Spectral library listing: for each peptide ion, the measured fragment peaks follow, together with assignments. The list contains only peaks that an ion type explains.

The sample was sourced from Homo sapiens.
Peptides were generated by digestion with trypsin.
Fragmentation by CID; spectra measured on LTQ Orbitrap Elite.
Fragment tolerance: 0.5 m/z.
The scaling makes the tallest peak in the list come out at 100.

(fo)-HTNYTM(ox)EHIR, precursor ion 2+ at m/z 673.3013
BEGIN PEAKS
381.2 <3> b3
425.2 <6> y3
516.2 <3> a4
544.2 <5> b4
545.2 <2> b4 M+1
554.3 <4> y4
590.9 <6> y9 2+
645.3 <2> b5
664.4 <100> parent-H2O 2+
701.4 <3> y5
802.4 <11> y6
803.4 <3> y6 M+1
921.3 <2> b7
965.4 <6> y7
966.5 <2> y7 M+1
1058.4 <2> b8
1079.4 <6> y8
1080.5 <3> y8 M+1
1171.4 <2> b9
1172.5 <1> b9 M+1
END PEAKS
Match probability: 0.85